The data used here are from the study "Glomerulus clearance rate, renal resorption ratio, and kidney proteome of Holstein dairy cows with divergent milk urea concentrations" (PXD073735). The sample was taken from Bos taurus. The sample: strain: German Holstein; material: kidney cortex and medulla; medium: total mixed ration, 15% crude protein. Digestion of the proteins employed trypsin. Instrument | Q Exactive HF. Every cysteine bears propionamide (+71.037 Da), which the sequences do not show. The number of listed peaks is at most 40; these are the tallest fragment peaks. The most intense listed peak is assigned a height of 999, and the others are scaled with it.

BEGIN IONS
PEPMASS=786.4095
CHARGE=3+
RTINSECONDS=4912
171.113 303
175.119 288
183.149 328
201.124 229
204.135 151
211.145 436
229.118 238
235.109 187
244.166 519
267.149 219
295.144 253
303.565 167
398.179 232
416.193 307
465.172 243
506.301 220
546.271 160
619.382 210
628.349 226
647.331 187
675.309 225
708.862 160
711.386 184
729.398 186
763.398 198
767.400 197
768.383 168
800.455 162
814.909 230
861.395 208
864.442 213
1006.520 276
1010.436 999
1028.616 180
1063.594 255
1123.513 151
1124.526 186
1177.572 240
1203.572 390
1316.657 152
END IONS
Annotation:
546.271 → y4
1010.436 → y8
1123.513 → y9 +I
814.909 → y14 2+
416.193 → b4
628.349 → b6 +IV
729.398 → b7 +T
708.862 → y12-H2O 2+
398.179 → b4-H2O
711.386 → b7-H2O
1006.520 → b10-H2O
465.172 → internal-PDDH
619.382 → internal-PPTPII
675.309 → internal-PDDHPL
1124.526 → y9 isotope
Peptide: AGWTIVTPPTPIIPDDHPLWM 90%
PTMs: none
Explained intensity: 40%
Backbone bonds with an ion: 6 of 20
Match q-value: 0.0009
Termini: one end was not made by the enzyme